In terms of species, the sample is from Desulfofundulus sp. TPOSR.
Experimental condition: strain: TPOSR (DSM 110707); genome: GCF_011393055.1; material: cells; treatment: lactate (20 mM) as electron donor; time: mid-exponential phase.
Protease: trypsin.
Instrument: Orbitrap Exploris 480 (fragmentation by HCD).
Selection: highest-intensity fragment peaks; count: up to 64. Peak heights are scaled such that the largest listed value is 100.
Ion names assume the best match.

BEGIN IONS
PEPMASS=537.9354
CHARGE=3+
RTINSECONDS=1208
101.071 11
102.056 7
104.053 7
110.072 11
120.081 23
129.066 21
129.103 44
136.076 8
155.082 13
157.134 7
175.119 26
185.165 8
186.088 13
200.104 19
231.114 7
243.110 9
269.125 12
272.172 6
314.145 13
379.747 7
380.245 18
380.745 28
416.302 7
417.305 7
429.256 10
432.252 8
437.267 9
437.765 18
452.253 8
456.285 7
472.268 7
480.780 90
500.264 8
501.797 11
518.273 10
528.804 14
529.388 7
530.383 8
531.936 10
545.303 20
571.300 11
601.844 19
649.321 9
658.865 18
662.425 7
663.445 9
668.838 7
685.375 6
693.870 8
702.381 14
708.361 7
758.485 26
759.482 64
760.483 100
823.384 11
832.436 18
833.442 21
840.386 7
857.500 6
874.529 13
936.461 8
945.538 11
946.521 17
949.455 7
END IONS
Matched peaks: 101.071 a1 | 110.072 immonium H | 120.081 immonium F | 175.119 y1 | 272.172 y2 | 500.264 y4 | 518.273 y9(2+) | 531.936 parent-18(3+) | 571.300 y5 | 668.838 y12(2+) | 708.361 y6 | 823.384 y7 | 936.461 y8
Candidates:
#1 QFSDVVIDHANNPR (strong, 90%)
Modifications: none | Formula: C69H106N22O23 | Monoisotopic mass: 1610.7801 Da | Precursor mass error: +2.6 ppm | Matched intensity: 15% | Backbone bonds with an ion: 9 of 13 | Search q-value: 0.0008 | Protein: Nitrogen fixation protein NifU (SAMN02745219_02249, A0A1M6I8N6) | Specificity: one end was not made by the enzyme | Stretches of unproven order: Q1-F2, S3-V5